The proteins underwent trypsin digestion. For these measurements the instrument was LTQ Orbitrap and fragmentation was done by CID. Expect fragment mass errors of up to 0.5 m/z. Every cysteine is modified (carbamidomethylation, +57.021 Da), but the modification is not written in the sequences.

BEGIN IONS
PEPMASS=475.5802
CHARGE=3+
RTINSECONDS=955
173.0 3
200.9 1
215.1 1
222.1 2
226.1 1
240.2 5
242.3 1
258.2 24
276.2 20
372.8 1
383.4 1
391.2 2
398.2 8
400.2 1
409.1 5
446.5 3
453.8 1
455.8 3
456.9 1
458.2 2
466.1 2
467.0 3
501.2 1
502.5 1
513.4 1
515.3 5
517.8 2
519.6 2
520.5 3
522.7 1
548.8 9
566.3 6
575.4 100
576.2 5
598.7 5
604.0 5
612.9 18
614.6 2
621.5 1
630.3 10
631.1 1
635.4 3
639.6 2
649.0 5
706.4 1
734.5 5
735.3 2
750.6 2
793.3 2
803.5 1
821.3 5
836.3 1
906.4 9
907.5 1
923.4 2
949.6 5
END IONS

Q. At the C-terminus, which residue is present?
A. Lysine, symbol K.

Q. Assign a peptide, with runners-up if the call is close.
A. SLKADDYIKDEK (prob. 99%)

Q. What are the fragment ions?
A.
a2 173.0
b5++ or y2-H2O 258.2
y2 276.2
y6++ 398.2
y10+++ 409.1
y7++ 455.8
b5 515.3
y9++ 548.8
b10-H2O++ 566.3
b10++ 575.4
y10-H2O++ 604.0
y10++ 612.9
b6 630.3
b7 793.3
b8 906.4
b8 M+1 907.5